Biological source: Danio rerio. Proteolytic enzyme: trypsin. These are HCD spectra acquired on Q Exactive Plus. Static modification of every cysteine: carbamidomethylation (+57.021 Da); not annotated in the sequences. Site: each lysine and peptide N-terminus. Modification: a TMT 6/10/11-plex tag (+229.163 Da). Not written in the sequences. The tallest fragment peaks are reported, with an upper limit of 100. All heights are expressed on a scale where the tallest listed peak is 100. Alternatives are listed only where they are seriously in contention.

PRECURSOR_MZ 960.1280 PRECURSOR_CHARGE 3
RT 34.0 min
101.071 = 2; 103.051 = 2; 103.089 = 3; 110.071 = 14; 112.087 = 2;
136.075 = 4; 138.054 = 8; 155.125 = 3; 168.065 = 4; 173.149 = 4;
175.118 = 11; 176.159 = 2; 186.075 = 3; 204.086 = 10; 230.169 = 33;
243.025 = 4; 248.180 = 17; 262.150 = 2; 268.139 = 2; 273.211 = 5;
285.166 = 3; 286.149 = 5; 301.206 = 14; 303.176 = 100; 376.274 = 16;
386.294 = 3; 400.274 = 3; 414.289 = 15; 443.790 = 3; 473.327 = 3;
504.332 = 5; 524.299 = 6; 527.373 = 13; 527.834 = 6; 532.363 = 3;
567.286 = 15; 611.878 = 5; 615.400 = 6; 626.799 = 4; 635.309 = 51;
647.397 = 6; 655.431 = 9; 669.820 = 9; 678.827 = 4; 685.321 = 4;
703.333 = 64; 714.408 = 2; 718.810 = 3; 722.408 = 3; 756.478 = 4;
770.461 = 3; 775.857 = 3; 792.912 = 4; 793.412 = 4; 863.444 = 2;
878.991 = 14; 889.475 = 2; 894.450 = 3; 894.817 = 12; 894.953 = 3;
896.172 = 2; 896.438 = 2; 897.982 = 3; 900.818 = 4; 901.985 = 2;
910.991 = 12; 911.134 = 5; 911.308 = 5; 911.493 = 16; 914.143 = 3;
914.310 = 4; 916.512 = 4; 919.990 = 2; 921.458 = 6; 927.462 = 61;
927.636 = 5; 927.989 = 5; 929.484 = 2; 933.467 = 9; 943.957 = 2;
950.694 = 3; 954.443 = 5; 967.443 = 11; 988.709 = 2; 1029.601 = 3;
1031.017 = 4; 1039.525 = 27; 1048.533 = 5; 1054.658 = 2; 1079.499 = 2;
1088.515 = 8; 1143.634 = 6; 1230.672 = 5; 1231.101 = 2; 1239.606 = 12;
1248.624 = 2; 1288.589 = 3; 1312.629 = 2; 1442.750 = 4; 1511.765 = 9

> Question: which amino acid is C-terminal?
That is arginine (R).

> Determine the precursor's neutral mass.
2877.362 Da = 3 × (m/z − 1.00728).

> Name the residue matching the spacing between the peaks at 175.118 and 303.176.
Gap 128.058: glutamine (Q), residue mass 128.059.

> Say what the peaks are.
101.071 -> immonium Q | 112.087 -> immonium R-NH3 | 175.118 -> y1 | 230.169 -> tag ion | 273.211 -> a1 | 285.166 -> y2-H2O | 286.149 -> y2-NH3 | 301.206 -> b1 | 303.176 -> y2 | 386.294 -> a2 | 414.289 -> b2 | 527.373 -> b3 | 567.286 -> int(PPRTD) | 626.799 -> y11-NH3²⁺ | 635.309 -> y11²⁺ | 655.431 -> b4 | 669.820 -> y12-H3PO4²⁺ | 685.321 -> y6-H2O | 703.333 -> y6 | 718.810 -> y12²⁺ | 756.478 -> b5 | 775.857 -> y14-H3PO4²⁺ | 916.512 -> b6 | 927.462 -> precursor-H3PO4³⁺ | 954.443 -> precursor-NH3³⁺ | 1029.601 -> b7 | 1039.525 -> b17-H3PO4²⁺ | 1079.499 -> b17-H2O²⁺ | 1088.515 -> b17²⁺ | 1143.634 -> b8 | 1230.672 -> b9 | 1239.606 -> b21-H3PO4²⁺ | 1288.589 -> b21²⁺ | 1442.750 -> b11 | 1511.765 -> b12-H3PO4

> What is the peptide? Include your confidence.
{"ALIQTCLNSPDS(ph)PPRTDPSTDQR": "firm"}

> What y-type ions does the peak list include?
y1, y2, y6, y11 and y12.

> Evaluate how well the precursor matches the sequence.
The calculated m/z comes out at 960.1250, for an error of +3.2 ppm.